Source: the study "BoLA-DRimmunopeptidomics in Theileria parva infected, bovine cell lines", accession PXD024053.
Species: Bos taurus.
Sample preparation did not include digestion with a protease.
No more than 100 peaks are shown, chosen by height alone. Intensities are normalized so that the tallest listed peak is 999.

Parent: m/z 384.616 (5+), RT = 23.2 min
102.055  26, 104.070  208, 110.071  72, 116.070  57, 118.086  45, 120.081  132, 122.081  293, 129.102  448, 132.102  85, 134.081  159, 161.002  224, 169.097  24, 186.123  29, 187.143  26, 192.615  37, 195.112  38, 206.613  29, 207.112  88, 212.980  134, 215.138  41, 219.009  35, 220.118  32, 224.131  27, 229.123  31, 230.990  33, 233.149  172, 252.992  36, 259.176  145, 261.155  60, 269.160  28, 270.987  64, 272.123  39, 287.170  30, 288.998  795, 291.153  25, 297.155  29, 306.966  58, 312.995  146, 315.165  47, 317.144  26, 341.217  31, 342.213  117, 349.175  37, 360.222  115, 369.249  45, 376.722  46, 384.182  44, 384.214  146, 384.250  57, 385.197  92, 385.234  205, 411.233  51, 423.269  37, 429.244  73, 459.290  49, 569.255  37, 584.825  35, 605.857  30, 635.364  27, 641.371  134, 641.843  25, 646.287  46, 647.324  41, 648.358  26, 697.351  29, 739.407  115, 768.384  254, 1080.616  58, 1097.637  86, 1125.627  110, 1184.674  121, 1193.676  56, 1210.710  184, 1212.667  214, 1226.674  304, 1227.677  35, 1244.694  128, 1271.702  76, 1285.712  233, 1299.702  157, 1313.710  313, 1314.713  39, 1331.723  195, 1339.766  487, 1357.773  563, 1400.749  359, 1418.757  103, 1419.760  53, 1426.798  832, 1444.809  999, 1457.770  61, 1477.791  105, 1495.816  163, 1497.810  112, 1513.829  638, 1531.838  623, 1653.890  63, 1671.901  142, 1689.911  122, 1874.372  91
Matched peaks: 132.10: y1 | 233.15: y2 | 1210.71: y10 | 605.86: y10^2 | 1357.77: y11 | 1444.81: y12 | 1531.84: y13 | 1689.91: y15 | 287.17: b3 | 215.14: y2-18 | 1193.68: y10-17 | 1339.77: y11-18 | 1426.80: y12-18 | 1513.83: y13-18 | 1671.90: y15-18 | 269.16: b3-18 | 229.12: b5-18^2 | 259.18: a3 | 186.12: int KG | 110.07: imm(H) | 120.08: imm(F)
Putative peptide: TKGTSSFGKRRNKTHTL
Posterior probability: 99%
Mods: none | Elemental formula: C81H139N29O25 | Theoretical neutral mass: 1918.0497 Da | Matched intensity: 39% | Cleavages seen: 8 of 16 | Neutral mass: 1918.044 Da | Order not shown by the fragments: T1-K2, G8-H15